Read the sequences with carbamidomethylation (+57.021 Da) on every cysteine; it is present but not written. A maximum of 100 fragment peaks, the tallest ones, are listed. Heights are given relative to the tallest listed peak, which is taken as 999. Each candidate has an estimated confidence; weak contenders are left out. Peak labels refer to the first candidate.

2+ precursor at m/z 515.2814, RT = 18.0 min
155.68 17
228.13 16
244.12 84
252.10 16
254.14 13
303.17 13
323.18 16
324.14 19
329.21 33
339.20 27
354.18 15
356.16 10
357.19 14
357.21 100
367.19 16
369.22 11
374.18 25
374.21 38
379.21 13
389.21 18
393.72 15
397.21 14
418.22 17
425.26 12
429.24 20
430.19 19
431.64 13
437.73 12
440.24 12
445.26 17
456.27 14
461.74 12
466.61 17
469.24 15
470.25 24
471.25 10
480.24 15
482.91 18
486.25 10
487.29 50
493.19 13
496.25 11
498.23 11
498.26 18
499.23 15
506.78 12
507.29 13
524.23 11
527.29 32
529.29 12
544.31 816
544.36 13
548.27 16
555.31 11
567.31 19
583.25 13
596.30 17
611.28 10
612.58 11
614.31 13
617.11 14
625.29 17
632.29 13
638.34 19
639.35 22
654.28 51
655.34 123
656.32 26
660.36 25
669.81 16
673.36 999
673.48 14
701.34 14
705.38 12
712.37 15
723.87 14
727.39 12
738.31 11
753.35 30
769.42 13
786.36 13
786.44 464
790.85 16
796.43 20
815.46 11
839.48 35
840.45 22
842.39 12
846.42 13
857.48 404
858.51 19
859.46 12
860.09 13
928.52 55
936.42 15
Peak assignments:
  303.17 y2
  374.21 y3
  487.29 y4
  544.31 y5
  673.36 y6
  786.44 y7
  393.72 y7 2+
  857.48 y8
  429.24 y8 2+
  928.52 y9
  244.12 b3
  357.21 b4
  486.25 b5
  727.39 b8
  357.19 y3-NH3
  527.29 y5-NH3
  655.34 y6-H2O
  656.32 y6-NH3
  769.42 y7-NH3
  839.48 y8-H2O
  840.45 y8-NH3
  339.20 b4-H2O
  638.34 b7-H2O
Top hit: TAAIEGLAQR
Match confidence: confident
Runners-up: none
Molecular formula: C43H76N14O15; Monoisotopic mass: 1028.5615 Da; Backbone bonds with an ion: 8 of 9; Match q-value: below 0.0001

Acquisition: Proteins were proteolysed with trypsin.